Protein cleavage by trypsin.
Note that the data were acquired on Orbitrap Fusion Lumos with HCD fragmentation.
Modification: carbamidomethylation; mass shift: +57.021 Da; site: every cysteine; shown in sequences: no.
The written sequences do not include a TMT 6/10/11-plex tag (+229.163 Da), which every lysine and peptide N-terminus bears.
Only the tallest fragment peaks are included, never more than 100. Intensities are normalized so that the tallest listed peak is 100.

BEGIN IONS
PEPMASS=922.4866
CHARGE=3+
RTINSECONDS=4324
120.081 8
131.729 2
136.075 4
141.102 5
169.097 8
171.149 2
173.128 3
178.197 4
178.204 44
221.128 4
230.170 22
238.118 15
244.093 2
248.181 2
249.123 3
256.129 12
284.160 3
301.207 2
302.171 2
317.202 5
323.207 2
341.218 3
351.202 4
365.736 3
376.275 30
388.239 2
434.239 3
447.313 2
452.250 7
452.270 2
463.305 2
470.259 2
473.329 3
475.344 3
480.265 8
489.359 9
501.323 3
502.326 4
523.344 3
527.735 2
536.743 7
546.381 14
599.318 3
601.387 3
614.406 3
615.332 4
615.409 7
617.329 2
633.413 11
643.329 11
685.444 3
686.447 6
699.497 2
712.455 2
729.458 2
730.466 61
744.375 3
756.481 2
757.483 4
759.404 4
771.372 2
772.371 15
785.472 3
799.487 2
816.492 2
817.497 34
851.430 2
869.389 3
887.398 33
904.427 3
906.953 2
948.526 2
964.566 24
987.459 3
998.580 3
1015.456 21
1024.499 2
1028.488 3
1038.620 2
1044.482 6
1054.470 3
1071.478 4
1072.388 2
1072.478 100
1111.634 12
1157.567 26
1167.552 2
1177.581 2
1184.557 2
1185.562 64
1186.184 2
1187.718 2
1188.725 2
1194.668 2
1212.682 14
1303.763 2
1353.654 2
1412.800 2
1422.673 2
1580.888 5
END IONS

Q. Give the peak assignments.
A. 120.081 = immonium F, 136.075 = immonium Y, 141.102 = int PA-CO, 169.097 = int PA, 221.128 = int TF-CO, 230.170 = intact tag, 238.118 = int PAS-H2O, 244.093 = int DQ, 249.123 = int TF, 256.129 = int PAS, 284.160 = int SIT-H2O, 302.171 = int SIT, 317.202 = b1, 365.736 = y5^2, 376.275 = y1, 452.270 = a2, 470.259 = int PASIT, 480.265 = b2, 489.359 = y2, 546.381 = y3, 615.332 = a3, 615.409 = y4-H2O, 617.329 = int PASITF, 633.413 = y4, 643.329 = b3, 712.455 = y5-H2O, 730.466 = y5, 744.375 = a4, 772.371 = b4, 799.487 = y6-H2O, 817.497 = y6, 869.389 = b5-H2O, 887.398 = b5, 964.566 = y7, 987.459 = a6, 1015.456 = b6, 1044.482 = a7, 1054.470 = b7-H2O, 1072.478 = b7, 1111.634 = y8, 1157.567 = a8, 1167.552 = b8-H2O, 1185.562 = b8, 1194.668 = y9-H2O, 1212.682 = y9, 1353.654 = b10, 1412.800 = y11, 1422.673 = b11-H2O, 1580.888 = y13

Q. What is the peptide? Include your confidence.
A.
1) SYYEDQGIPASITFFSPSGLK: 99%